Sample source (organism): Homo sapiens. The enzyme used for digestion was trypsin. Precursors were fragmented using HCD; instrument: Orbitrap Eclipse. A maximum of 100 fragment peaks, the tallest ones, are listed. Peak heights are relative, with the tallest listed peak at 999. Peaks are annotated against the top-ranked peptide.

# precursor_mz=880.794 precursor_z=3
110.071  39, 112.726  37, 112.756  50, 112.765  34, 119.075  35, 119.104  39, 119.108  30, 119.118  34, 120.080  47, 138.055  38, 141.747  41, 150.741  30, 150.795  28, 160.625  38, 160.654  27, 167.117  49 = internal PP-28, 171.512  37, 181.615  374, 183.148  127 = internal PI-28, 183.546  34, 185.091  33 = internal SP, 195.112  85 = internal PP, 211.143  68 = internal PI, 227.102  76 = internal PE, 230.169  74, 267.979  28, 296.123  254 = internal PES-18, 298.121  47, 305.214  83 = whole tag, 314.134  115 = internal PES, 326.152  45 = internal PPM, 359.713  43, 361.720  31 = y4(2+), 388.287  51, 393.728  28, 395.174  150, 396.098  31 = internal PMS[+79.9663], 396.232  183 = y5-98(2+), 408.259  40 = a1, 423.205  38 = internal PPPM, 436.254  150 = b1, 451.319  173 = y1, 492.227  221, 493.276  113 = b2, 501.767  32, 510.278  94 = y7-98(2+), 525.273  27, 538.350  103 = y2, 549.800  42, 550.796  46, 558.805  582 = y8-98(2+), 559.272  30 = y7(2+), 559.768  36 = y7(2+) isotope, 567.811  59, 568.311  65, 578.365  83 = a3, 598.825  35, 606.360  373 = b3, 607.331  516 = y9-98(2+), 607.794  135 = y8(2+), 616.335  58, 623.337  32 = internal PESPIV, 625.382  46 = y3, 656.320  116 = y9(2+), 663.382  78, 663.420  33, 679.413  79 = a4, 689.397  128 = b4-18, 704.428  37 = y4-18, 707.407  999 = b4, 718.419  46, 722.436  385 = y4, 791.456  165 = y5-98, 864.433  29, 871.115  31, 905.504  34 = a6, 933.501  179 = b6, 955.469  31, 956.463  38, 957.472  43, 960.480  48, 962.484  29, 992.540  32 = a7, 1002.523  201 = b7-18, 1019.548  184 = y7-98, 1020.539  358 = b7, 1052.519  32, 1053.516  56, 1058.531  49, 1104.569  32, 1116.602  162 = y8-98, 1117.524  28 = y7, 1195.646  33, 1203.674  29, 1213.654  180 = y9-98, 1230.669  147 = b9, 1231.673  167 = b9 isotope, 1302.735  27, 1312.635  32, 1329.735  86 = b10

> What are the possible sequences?
[+304.2071]-MGLTPESPIVPPPMS[+79.9663]PSSK[+304.2071]
Reliability: 0.99